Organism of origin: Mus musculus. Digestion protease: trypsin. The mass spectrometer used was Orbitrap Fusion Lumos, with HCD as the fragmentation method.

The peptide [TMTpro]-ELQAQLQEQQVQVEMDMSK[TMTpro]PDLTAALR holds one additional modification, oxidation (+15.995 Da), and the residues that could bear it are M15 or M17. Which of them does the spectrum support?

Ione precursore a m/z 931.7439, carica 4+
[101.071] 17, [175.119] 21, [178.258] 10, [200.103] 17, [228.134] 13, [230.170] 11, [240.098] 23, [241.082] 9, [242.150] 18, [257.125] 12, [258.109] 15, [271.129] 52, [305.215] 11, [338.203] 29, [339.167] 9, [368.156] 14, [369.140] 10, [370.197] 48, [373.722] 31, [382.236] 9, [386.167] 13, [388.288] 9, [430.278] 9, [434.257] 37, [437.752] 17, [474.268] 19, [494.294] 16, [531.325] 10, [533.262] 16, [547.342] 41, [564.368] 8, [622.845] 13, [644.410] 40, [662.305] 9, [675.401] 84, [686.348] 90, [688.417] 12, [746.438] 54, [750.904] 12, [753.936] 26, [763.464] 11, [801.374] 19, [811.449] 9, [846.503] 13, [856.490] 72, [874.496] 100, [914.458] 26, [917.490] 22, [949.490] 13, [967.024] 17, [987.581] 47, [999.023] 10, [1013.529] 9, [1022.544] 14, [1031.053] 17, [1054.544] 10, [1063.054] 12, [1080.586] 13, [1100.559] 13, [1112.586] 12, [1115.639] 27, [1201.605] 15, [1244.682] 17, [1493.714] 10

The peptide is [TMTpro]-ELQAQLQEQQVQVEM[Oxidation]DMSK[TMTpro]PDLTAALR; the site is M15. Putting the modification on M15 matches y11^2 at 753.936 and y12^2 at 811.449; putting it on M17 does not.

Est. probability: 0.98
Explained peaks: 101.071 is Imm-Q, 175.119 is y1, 200.103 is QA internal, 228.134 is QV internal, 240.098 is QE-H2O internal, 242.150 is LQ internal, 257.125 is QQ internal, 258.109 is QE internal, 305.215 is tag ion, 368.156 is QEQ-H2O internal, 386.167 is QEQ internal, 430.278 is y4, 434.257 is b1, 531.325 is y5, 547.342 is b2, 644.410 is y6, 675.401 is b3, 688.417 is y10^2, 746.438 is b4, 753.936 is y11^2, 811.449 is y12^2, 846.503 is a5, 856.490 is y8, 874.496 is b5, 917.490 is y14-CH4SO^2, 949.490 is y14^2, 967.024 is y15-CH4SO^2, 987.581 is b6, 999.023 is y15^2, 1031.053 is y16-CH4SO^2, 1054.544 is y16-NH3^2, 1063.054 is y16^2, 1080.586 is y17-CH4SO^2, 1112.586 is y17^2, 1115.639 is b7, 1244.682 is b8